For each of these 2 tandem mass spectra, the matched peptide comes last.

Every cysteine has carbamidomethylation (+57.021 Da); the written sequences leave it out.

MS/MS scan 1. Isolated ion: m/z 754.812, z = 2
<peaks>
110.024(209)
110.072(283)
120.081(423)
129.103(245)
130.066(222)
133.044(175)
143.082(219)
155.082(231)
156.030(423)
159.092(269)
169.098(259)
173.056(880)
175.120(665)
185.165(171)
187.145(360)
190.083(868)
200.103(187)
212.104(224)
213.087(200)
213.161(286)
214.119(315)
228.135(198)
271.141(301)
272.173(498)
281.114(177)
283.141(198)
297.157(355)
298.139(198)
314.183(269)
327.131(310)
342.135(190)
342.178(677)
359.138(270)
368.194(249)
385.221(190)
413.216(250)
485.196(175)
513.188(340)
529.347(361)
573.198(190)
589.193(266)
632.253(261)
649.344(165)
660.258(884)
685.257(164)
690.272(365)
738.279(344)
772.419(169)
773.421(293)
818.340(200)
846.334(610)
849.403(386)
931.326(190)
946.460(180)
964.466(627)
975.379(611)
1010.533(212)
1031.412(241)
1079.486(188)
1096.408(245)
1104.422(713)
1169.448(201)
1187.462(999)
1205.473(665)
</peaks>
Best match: AAAAGAPGGM(ox)PGGDMDF
Assignment confidence: strong
Assignments:
<peaks>
110.024(209) <none>
110.072(283) <none>
120.081(423) <imm(F)>
129.103(245) <none>
130.066(222) <none>
133.044(175) <none>
143.082(219) <b2+>
155.082(231) <none>
156.030(423) <none>
159.092(269) <none>
169.098(259) <none>
173.056(880) <none>
175.120(665) <none>
185.165(171) <none>
187.145(360) <none>
190.083(868) <none>
200.103(187) <none>
212.104(224) <none>
213.087(200) <none>
213.161(286) <none>
214.119(315) <b3+>
228.135(198) <none>
271.141(301) <none>
272.173(498) <none>
281.114(177) <y2+>
283.141(198) <none>
297.157(355) <none>
298.139(198) <none>
314.183(269) <a5+>
327.131(310) <none>
342.135(190) <none>
342.178(677) <b5+>
359.138(270) <none>
368.194(249) <none>
385.221(190) <a6+>
413.216(250) <b6+>
485.196(175) <none>
513.188(340) <none>
529.347(361) <none>
573.198(190) <none>
589.193(266) <none>
632.253(261) <none>
649.344(165) <none>
660.258(884) <none>
685.257(164) <none>
690.272(365) <none>
738.279(344) <y7+>
772.419(169) <none>
773.421(293) <none>
818.340(200) <none>
846.334(610) <none>
849.403(386) <none>
931.326(190) <none>
946.460(180) <none>
964.466(627) <none>
975.379(611) <none>
1010.533(212) <none>
1031.412(241) <none>
1079.486(188) <none>
1096.408(245) <y11+>
1104.422(713) <none>
1169.448(201) <none>
1187.462(999) <none>
1205.473(665) <none>
</peaks>
Looks chimeric with: GSACHFWEETING/2 at m/z 754.32, with y2+ 190.083, b5+ 513.188, b6+ 660.258, b7+ 846.334, b8+ 975.379, b9+ 1104.422, b10+ 1205.473

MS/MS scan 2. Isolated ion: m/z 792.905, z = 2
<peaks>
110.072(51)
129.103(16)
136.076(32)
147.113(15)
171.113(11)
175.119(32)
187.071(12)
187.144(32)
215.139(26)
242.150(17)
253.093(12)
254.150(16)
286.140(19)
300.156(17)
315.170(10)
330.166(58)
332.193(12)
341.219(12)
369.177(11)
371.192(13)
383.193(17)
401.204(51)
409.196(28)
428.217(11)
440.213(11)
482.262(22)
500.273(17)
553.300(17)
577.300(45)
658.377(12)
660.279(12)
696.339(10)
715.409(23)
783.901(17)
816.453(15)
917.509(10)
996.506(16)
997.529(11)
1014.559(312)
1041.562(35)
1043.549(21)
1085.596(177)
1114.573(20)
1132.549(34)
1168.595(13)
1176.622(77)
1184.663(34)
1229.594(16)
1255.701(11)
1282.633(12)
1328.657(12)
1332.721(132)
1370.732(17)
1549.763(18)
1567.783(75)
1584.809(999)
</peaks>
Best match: HDRPFLLSMANAGR
Assignment confidence: strong
Assignments:
<peaks>
110.072(51) <imm(H)>
129.103(16) <none>
136.076(32) <none>
147.113(15) <none>
171.113(11) <none>
175.119(32) <y1+>
187.071(12) <none>
187.144(32) <none>
215.139(26) <none>
242.150(17) <none>
253.093(12) <b2+>
254.150(16) <none>
286.140(19) <none>
300.156(17) <none>
315.170(10) <none>
330.166(58) <none>
332.193(12) <none>
341.219(12) <none>
369.177(11) <none>
371.192(13) <none>
383.193(17) <none>
401.204(51) <y8-H2O++>
409.196(28) <b3+>
428.217(11) <none>
440.213(11) <none>
482.262(22) <none>
500.273(17) <none>
553.300(17) <none>
577.300(45) <none>
658.377(12) <none>
660.279(12) <none>
696.339(10) <none>
715.409(23) <none>
783.901(17) <p-H2O++>
816.453(15) <none>
917.509(10) <none>
996.506(16) <none>
997.529(11) <none>
1014.559(312) <none>
1041.562(35) <none>
1043.549(21) <none>
1085.596(177) <none>
1114.573(20) <none>
1132.549(34) <none>
1168.595(13) <b10+>
1176.622(77) <y11+>
1184.663(34) <none>
1229.594(16) <none>
1255.701(11) <none>
1282.633(12) <b11+>
1328.657(12) <none>
1332.721(132) <y12+>
1370.732(17) <none>
1549.763(18) <none>
1567.783(75) <none>
1584.809(999) <p+>
</peaks>

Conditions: Sample from Streptomyces rimosus subsp. rimosus. The protease used was trypsin. Note that the instrument was Q Exactive HF. Processing: isotope clusters collapsed and converted to charge 1; other peaks left as measured.